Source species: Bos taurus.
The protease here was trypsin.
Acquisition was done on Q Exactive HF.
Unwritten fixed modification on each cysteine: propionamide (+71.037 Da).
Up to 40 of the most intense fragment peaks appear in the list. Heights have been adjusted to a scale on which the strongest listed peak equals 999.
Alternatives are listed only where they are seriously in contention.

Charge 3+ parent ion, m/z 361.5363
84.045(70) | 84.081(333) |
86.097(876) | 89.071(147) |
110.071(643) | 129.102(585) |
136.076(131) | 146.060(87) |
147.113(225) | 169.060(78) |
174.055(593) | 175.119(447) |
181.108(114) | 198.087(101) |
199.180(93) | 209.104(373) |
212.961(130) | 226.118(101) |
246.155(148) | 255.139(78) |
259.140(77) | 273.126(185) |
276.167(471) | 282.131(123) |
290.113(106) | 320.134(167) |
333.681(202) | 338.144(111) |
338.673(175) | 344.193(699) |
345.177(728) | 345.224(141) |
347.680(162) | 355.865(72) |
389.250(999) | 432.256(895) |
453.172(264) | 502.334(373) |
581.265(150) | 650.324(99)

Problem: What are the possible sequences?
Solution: HAEDKLITR
Chance of being right: 99%

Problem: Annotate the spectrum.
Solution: E-18 immonium (84.045), K-17 immonium (84.081), L/I immonium (86.097), H immonium (110.071), y1 (175.119), a2 (181.108), b2 (209.104), y2-17 (259.140), y2 (276.167), b5-18^2+ (282.131), b3-18 (320.134), b3 (338.144), b6-18^2+ (338.673), b6^2+ (347.680), precursor-17^3+ (355.865), y3 (389.250), b4 (453.172), y4 (502.334), b5 (581.265)

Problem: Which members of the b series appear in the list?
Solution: b2, b3, b4, b5 and b6.